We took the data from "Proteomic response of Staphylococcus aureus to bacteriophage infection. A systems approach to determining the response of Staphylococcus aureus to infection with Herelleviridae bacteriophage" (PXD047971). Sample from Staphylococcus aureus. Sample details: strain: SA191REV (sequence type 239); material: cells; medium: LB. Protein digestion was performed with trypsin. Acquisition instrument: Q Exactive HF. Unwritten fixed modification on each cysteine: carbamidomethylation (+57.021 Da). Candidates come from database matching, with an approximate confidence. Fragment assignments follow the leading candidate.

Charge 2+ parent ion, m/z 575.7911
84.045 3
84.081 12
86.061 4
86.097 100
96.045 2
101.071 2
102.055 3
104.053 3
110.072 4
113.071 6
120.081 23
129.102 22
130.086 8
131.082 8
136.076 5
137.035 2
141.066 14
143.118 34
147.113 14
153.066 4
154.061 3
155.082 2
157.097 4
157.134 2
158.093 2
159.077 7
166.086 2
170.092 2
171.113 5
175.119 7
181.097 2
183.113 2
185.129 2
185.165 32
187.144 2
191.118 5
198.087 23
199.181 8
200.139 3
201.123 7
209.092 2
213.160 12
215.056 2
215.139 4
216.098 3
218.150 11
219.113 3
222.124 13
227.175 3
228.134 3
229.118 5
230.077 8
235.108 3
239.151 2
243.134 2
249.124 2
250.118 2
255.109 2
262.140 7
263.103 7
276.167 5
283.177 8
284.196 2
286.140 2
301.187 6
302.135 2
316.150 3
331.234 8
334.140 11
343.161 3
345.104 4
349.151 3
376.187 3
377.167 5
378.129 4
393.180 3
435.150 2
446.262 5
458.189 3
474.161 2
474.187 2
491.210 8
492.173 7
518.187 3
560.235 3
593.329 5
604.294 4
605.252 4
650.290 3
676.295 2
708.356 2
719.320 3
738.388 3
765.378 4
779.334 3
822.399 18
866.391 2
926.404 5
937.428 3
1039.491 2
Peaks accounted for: 147.11 is y1 +K, 218.15 is y2 +A, 331.23 is y3 +L, 446.26 is y4 +D, 593.33 is y5 +F, 708.36 is y6 +D, 765.38 is y7 +G, 822.40 is y8 +G, 159.08 is b2 +GT, 216.10 is b3 +G, 129.10 is y1-H2O, 130.09 is y1-NH3, 200.14 is y2-H2O, 201.12 is y2-NH3, 141.07 is b2-H2O, 198.09 is b3-H2O, 131.08 is a2, 228.13 is int. GIG, 230.08 is int. GGD, 343.16 is int. IGGD, 376.19 is int. FDL, 378.13 is int. DFD, 435.15 is int. GDFD, 84.08 is imm K-NH3, 86.10 is imm L/I, 120.08 is imm F
Top candidate: GTGIGGDFDLAK, very high
Modified residues: none | Elemental formula: C50H79N13O18 | Precursor mass error: +0.9 ppm | Bonds covered: 10 of 11 | Measured neutral mass: 1149.568 Da | Order taken from the database: G1-T2